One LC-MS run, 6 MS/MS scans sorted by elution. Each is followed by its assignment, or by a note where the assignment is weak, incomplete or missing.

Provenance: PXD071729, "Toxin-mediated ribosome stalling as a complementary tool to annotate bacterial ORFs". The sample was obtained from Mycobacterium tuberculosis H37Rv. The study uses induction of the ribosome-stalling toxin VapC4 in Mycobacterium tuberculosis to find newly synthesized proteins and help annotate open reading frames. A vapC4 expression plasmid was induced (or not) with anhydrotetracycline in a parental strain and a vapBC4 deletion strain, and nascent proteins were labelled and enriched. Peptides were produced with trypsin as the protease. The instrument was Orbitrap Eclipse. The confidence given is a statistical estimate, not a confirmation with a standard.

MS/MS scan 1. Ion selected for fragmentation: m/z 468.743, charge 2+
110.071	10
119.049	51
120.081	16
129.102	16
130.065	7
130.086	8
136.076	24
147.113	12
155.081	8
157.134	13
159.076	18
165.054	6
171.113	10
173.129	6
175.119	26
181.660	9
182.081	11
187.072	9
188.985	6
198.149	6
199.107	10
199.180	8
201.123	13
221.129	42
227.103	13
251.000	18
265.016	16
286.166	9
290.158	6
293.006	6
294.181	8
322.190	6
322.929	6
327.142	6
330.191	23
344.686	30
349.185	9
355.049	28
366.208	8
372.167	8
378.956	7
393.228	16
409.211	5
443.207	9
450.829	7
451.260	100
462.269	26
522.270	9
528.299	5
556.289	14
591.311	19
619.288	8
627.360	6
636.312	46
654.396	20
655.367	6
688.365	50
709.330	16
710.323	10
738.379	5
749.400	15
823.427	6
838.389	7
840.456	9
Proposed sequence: TFPEISSR
P(correct): 0.85
Monoisotopic mass: 935.4712 Da | Bond coverage: 5 of 7 | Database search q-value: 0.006 | Species: Mycobacterium tuberculosis | Order not shown by the fragments: T1-F2
Annotation:
| m/z | ion |
|---|---|
| 688.365 | y6 |
| 221.129 | a2 |
| 344.686 | y6^2 |
| 175.119 | y1 |
| 462.269 | y4 |
| 591.311 | y5 |
| 120.081 | imm(F) |
| 349.185 | y3 |
| 409.211 | y7-H2O^2 |

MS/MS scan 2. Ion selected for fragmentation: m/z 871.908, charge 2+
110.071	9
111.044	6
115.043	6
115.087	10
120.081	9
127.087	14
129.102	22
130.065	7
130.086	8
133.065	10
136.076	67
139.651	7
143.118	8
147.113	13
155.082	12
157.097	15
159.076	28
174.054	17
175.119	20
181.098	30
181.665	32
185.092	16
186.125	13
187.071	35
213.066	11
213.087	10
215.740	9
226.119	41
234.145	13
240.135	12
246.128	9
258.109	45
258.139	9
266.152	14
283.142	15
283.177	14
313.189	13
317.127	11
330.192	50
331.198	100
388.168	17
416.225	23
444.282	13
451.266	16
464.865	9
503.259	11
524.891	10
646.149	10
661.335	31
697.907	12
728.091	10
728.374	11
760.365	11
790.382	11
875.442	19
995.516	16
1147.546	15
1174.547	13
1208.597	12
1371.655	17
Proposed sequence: no reliable match

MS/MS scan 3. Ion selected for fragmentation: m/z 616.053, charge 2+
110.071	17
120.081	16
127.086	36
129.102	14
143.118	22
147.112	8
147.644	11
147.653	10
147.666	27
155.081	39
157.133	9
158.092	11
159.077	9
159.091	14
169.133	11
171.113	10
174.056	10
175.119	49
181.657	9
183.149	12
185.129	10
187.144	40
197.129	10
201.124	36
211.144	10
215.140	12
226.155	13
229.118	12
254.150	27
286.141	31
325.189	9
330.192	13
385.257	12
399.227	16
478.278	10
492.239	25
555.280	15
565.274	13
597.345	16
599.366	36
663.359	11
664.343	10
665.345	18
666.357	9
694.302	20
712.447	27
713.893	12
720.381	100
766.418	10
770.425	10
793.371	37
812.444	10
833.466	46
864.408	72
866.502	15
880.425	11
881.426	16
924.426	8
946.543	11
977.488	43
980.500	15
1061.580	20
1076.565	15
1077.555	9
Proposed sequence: not identified
A peptide near this m/z would explain some peaks: GPVIAVSDWMR, charge 2, m/z 615.82; its peaks: b2 155.081, y1 175.119, b3 254.150, y3 492.239, y5 694.302, y6 793.371, y7 864.408, y8 977.488

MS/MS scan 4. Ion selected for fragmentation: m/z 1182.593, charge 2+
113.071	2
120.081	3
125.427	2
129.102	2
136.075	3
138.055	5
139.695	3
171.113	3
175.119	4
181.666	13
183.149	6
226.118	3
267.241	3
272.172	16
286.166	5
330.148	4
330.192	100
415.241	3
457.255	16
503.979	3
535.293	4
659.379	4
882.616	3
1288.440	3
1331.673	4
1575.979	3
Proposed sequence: not identified

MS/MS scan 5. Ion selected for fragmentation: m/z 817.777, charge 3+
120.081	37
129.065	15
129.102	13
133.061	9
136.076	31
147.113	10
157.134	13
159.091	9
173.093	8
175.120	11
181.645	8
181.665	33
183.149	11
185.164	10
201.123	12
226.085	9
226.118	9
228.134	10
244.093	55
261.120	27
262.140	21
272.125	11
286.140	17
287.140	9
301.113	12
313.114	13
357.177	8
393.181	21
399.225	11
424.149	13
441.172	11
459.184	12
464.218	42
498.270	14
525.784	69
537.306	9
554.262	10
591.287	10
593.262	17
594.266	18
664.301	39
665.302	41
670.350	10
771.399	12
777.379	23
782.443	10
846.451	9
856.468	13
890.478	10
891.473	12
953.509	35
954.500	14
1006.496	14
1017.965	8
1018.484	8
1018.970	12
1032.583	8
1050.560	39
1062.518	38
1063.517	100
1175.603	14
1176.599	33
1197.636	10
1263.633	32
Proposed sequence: IATTIADAILDGVFPPGSTLPPER
P(correct): 0.90
Monoisotopic mass: 2450.3057 Da | Bond coverage: 5 of 23 | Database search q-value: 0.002 | Species: Mycobacterium tuberculosis | Order not shown by the fragments: I1-V13, P16-L20, P21-E23
Annotation:
| m/z | ion |
|---|---|
| 525.784 | y10^2 |
| 1050.560 | y10 |
| 120.081 | imm(F) |
| 953.509 | y9 |
| 286.140 | int LDG |
| 498.270 | y4 |
| 157.134 | a2 |
| 272.125 | int DGV |
| 399.225 | int ILDG |
| 175.120 | y1 |
| 1197.636 | y11 |
| 287.140 | y2-NH3 |

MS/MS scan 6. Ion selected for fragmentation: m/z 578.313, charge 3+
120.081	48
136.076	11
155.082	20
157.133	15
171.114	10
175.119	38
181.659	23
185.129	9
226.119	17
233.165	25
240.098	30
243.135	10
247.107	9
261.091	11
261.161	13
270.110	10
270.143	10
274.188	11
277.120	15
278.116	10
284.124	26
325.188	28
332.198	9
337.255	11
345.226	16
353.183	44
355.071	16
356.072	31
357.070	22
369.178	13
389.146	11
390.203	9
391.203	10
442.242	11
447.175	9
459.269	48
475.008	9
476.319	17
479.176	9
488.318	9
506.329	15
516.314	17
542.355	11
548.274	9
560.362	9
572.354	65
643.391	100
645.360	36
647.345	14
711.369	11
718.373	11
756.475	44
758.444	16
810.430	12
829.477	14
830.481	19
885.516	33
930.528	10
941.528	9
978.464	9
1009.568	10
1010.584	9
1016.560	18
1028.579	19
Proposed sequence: no peptide assigned
A peptide near this m/z would explain some peaks: SDFELLPTAIEEIVR, charge 3, m/z 577.98; its peaks: y1 175.119, y2 274.188, b4 479.176, y4 516.314, y5 645.360, y6 758.444, y7 829.477, y8 930.528